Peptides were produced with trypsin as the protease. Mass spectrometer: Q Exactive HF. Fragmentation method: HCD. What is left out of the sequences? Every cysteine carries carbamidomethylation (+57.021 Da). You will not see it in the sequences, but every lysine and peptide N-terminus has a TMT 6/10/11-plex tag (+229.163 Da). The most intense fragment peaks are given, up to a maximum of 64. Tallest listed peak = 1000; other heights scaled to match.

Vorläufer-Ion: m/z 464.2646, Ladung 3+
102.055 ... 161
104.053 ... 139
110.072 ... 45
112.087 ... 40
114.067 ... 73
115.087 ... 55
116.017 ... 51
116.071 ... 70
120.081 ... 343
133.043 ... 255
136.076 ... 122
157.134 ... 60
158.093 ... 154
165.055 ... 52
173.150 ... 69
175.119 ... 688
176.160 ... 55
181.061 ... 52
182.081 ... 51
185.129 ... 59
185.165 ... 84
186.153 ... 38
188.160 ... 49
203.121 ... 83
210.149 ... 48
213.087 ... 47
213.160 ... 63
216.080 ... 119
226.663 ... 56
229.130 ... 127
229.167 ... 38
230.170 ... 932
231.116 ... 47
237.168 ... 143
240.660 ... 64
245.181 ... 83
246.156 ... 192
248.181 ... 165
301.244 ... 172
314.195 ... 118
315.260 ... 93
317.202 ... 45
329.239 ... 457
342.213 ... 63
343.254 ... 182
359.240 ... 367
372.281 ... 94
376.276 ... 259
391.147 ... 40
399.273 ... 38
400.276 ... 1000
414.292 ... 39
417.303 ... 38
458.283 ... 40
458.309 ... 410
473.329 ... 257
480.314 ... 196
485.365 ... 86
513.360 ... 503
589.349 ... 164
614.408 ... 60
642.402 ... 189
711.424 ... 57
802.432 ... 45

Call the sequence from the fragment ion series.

The neutral mass of the precursor (m/z 464.2646, 3+) is 1389.772 Da.

y ladder, starting at 19.018 for water plus a proton, read from the C-terminus:
y1 175.119: +156.101 = R
y2 246.156: +71.037 = A
y3 359.240: +113.084 = L/I
y4 458.309: +99.069 = V
y5 589.349: +131.040 = M
From the last y ion up to MH+: 801.43 = a stretch that the mass alone does not identify

b ladder as read from the N-terminus, with a proton (1.007) as the base:
b1 329.239: +328.232 = V with the terminal +229.16
b2 400.276: +71.037 = A
b3 513.360: +113.084 = L/I
b4 642.402: +129.042 = E
b5 802.432: +160.030 = C(+57.02)

Record: peptide VALECMVLAR, matched; mass 1389.768 Da, calculated. These steps cannot tell L from I.

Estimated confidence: high
Peak assignments: 102.055 = imm. E | 104.053 = imm. M | 112.087 = imm. R-17 | 133.043 = imm. C(cam) | 157.134 = int. AL-28 | 158.093 = y1-17 | 175.119 = y1 | 185.129 = int. AL | 185.165 = int. VL-28 | 203.121 = int. MV-28 | 213.160 = int. VL | 229.130 = y2-17 | 230.170 = tag ion | 231.116 = int. MV | 246.156 = y2 | 301.244 = a1 | 329.239 = b1 | 342.213 = y3-17 | 359.240 = y3 | 372.281 = a2 | 391.147 = int. CMV | 400.276 = b2 | 458.309 = y4 | 485.365 = a3 | 513.360 = b3 | 589.349 = y5 | 614.408 = a4 | 642.402 = b4 | 802.432 = b5